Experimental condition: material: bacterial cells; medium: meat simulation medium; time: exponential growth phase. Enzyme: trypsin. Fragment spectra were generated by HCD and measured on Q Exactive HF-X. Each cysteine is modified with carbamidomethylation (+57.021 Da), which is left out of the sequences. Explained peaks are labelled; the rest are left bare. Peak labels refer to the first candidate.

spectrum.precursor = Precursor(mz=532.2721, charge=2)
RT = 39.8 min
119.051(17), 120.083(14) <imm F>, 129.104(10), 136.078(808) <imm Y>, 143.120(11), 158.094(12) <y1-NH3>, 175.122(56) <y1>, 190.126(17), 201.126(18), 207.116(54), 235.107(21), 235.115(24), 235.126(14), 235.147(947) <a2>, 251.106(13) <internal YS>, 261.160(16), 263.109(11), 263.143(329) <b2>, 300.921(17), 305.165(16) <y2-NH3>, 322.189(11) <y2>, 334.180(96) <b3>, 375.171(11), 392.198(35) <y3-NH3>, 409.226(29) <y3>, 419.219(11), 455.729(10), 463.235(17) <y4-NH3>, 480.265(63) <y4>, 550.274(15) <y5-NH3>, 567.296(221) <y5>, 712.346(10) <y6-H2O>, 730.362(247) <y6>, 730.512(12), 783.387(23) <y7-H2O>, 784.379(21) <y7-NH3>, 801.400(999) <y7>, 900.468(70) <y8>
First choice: YVAYSASFR
Estimated confidence: high, 99%
Molecular formula: C50H70N12O14
Error: +15.2 ppm
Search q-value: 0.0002
From protein: Serine--tRNA ligase (serS, A0A1D2L135)
Observed mass: 1062.530 Da
Order not shown by the fragments: none